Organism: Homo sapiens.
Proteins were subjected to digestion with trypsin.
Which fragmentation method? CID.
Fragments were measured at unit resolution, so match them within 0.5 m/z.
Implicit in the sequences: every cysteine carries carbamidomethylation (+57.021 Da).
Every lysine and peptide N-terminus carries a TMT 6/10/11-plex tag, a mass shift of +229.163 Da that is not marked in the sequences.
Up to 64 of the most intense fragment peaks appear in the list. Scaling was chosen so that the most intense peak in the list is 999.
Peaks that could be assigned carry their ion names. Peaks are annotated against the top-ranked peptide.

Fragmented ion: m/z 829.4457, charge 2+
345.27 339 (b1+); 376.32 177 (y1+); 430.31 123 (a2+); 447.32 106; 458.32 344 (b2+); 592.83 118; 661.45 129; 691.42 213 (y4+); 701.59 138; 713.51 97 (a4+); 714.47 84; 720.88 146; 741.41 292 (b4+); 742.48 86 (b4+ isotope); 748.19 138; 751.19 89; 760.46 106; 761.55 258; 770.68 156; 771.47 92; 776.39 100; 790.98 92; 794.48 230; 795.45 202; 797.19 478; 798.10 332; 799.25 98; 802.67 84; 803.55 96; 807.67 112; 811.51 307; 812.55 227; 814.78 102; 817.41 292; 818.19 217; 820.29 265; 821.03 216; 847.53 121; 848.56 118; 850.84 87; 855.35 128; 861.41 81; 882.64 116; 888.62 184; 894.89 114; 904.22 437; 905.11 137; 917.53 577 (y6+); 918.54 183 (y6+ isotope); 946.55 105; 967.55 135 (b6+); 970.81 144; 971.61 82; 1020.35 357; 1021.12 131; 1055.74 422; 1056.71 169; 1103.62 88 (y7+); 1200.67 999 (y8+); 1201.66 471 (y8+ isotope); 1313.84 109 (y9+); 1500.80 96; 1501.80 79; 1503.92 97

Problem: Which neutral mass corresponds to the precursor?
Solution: The neutral mass is 1656.877 Da, from (m/z − 1.00728) × 2.

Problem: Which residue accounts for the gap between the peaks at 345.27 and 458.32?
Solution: Peak-to-peak difference 113.05; matches leucine or isoleucine (L/I), residue mass 113.08.

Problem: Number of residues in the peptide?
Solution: A total of 10 residues.

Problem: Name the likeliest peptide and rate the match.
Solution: {"DIPWPEGEEK": "99%"}